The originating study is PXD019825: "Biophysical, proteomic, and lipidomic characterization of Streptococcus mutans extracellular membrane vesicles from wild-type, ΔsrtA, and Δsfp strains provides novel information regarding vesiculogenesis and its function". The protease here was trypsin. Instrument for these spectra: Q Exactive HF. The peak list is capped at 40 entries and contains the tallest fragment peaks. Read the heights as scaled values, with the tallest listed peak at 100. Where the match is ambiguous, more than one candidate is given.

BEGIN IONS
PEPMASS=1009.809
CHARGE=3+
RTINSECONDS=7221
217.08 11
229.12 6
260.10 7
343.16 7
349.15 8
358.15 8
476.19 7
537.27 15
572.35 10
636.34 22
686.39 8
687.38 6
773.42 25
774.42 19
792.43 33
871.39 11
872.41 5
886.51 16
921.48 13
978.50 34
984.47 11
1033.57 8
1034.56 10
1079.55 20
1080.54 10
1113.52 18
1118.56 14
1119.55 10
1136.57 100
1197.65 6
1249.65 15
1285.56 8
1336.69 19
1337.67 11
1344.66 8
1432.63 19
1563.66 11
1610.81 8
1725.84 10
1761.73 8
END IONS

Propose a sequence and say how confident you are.
* DLNYDIHLEN[Deamidated]GFMQSIGTGEGVVNTFR (very likely)

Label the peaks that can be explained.
229.12,b2
260.10,internal MQ
343.16,b3
537.27,y4
636.34,y5
774.42,y7-H2O
792.43,y7
871.39,b7
921.48,y8
978.50,y9
984.47,b8
1079.55,y10
1113.52,b9
1118.56,y11-H2O
1119.55,y11-NH3
1136.57,y11
1249.65,y12
1285.56,b11
1336.69,y13
1432.63,b12
1563.66,b13
1761.73,b15-NH3